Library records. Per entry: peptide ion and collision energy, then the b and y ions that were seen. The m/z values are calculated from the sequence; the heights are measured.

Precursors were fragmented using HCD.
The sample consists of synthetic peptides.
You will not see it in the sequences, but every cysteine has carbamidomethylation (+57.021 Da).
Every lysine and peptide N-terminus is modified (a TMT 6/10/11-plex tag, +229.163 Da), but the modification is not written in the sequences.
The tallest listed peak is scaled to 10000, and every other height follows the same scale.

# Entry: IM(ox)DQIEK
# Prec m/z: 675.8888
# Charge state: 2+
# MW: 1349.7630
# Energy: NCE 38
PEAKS
343.254/10000 = b1
376.276/9575 = y1
431.248/213 = y5++
490.290/851 = b2
505.318/6064 = y2
605.317/2874 = b3
618.402/2766 = y3
733.375/851 = b4
746.461/6274 = y4
846.459/532 = b5
861.488/1915 = y5
975.502/425 = b6
1008.523/425 = y6

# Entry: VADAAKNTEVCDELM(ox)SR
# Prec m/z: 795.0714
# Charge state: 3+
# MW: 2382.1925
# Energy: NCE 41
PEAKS
175.119/4500 = y1
262.151/2500 = y2
329.239/5400 = b1
400.276/2400 = b2
409.186/100 = y3
507.821/2200 = b6++
515.303/10000 = b3
522.270/500 = y4
564.843/2000 = b7++
586.340/2200 = b4
615.366/1500 = b8++
651.313/600 = y5
657.377/1899 = b5
679.888/5400 = b9++
729.422/2000 = b10++
809.437/600 = b11++
866.951/4399 = b12++
931.472/1801 = b13++
988.014/200 = b14++

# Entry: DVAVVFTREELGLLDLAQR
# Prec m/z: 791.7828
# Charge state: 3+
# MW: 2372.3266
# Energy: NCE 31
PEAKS
175.119/1200 = y1
303.178/100 = y2
345.197/800 = b1
374.215/200 = y3
444.266/500 = b2
487.299/6001 = y4
515.303/400 = b3
559.332/700 = b8++
602.326/400 = y5
614.371/900 = b4
623.853/400 = b9++
688.375/1600 = b10++
706.896/100 = y12++
713.440/1000 = b5
715.410/400 = y6
744.917/500 = b11++
757.420/100 = y13++
773.427/700 = b12++
828.494/300 = y7
829.969/900 = b13++
830.954/400 = y14++
860.508/500 = b6
880.489/300 = y15++
885.515/1200 = y8
886.511/1200 = b14++
930.023/300 = y16++
944.025/10000 = b15++
961.556/200 = b7
965.541/1000 = y17++
998.599/1000 = y9
1000.567/1000 = b16++
1015.076/1200 = y18++
1036.085/1300 = b17++
1100.115/1100 = b18++
1127.642/400 = y10
1256.684/600 = y11

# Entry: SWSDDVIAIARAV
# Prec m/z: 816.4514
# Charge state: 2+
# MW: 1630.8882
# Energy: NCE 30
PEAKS
317.202/4199 = b1
416.262/1700 = y4
503.282/1801 = b2
590.314/800 = b3
600.383/1801 = y6
705.341/6602 = b4
713.467/1700 = y7
722.393/9302 = b11++
757.912/4099 = b12++
812.535/10000 = y8
820.367/9702 = b5
919.436/3501 = b6
927.562/6499 = y9
1032.520/2500 = b7
1042.589/1100 = y10
1103.557/4099 = b8
1129.621/2000 = y11
1216.641/2000 = b9
1287.678/800 = b10
1315.700/2800 = y12

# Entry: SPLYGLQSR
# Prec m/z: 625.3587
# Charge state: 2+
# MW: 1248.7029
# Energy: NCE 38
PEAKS
175.119/4600 = y1
262.151/1100 = y2
317.202/10000 = b1
390.210/700 = y3
414.255/300 = b2
503.294/400 = y4
527.339/4299 = b3
560.315/1899 = y5
690.402/2500 = b4
723.378/2300 = y6
747.424/7202 = b5
836.462/1200 = y7
860.508/2300 = b6
933.515/10000 = y8
988.567/1100 = b7

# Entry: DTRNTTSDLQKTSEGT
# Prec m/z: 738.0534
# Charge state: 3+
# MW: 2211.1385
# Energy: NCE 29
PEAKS
120.066/100 = y1
177.087/200 = y2
301.677/500 = b3++
306.130/100 = y3
345.197/3101 = b1
358.698/400 = b4++
393.162/100 = y4
409.222/200 = b5++
446.245/100 = b2
459.746/300 = b6++
494.209/100 = y5
503.262/300 = b7++
560.775/10000 = b8++
617.317/700 = b9++
681.347/800 = b10++
698.362/2400 = y11++
851.467/900 = y6
859.976/400 = b11++
883.958/100 = y14++
910.499/200 = b12++
934.482/2300 = y15++
954.015/100 = b13++
979.526/400 = y7
1018.537/200 = b14++
1092.610/1600 = y8
1120.543/200 = b8
1207.637/100 = y9
1294.669/100 = y10

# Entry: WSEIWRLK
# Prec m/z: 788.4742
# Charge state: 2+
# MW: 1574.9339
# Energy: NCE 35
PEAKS
376.276/10000 = y1
416.250/5000 = b1
472.816/1100 = y5++
489.360/5698 = y2
503.282/2700 = b2
544.298/2100 = b6++
580.853/500 = y7++
632.324/8501 = b3
645.461/1100 = y3
745.408/5498 = b4
831.540/1899 = y4
931.488/2300 = b5
944.624/3301 = y5
1073.667/1899 = y6
1087.589/1700 = b6
1160.699/6899 = y7
1200.673/800 = b7

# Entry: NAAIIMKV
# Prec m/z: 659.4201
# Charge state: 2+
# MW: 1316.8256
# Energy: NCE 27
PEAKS
118.086/200 = y1
344.213/4399 = b1
415.250/4199 = b2
475.344/2400 = y2
486.287/4900 = b3
599.371/5801 = b4
600.881/10000 = b7++
606.385/4199 = y3
712.456/3301 = b5
719.469/5298 = y4
832.553/2400 = y5
843.496/1100 = b6
903.590/2200 = y6
974.627/1300 = y7

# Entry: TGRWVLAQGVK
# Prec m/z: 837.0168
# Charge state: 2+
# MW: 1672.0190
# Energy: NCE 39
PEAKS
331.218/2827 = b1
376.276/10000 = y1
388.239/1305 = b2
475.344/1196 = y2
532.366/3262 = y3
544.340/3804 = b3
599.848/544 = b9++
643.401/1196 = y9++
660.424/1196 = y4
730.420/870 = b4
731.461/2283 = y5
829.488/870 = b5
844.545/1848 = y6
942.572/1087 = b6
943.614/870 = y7
1013.609/1631 = b7
1129.693/978 = y8
1141.668/978 = b8
1297.758/1087 = b10

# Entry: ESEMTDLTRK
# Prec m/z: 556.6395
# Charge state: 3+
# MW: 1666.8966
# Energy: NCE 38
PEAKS
266.692/200 = y2++
317.216/200 = y3++
359.213/1899 = b1
373.758/10000 = y4++
376.276/3701 = y1
431.271/300 = y5++
446.245/900 = b2
575.287/3899 = b3
611.837/300 = y8++
655.353/1200 = y9++
706.328/1200 = b4
807.376/300 = b5
922.403/3401 = b6

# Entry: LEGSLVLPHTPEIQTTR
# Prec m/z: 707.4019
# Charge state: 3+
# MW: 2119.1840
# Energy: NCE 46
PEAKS
175.119/2100 = y1
189.111/100 = y3++
276.167/500 = y2
343.254/2000 = b1
377.214/500 = y3
422.730/100 = y7++
472.297/2100 = b2
505.273/500 = y4
529.318/1801 = b3
588.353/2900 = b9++
616.350/10000 = b4
618.357/2000 = y5
729.434/7700 = b5
747.400/400 = y6
828.503/3701 = b6
844.452/3101 = y7
941.587/700 = b7
945.500/700 = y8
1082.559/200 = y9
1179.612/400 = y10

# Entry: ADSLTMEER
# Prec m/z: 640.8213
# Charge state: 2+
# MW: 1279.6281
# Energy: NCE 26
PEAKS
175.119/5298 = y1
301.207/1200 = b1
304.162/10000 = y2
416.234/4800 = b2
433.204/100 = y3
503.266/700 = b3
564.245/200 = y4
616.350/1400 = b4
665.292/400 = y5
717.398/2100 = b5
778.376/300 = y6
848.439/1600 = b6
865.408/3301 = y7
977.481/5898 = b7
980.435/900 = y8
1106.524/2300 = b8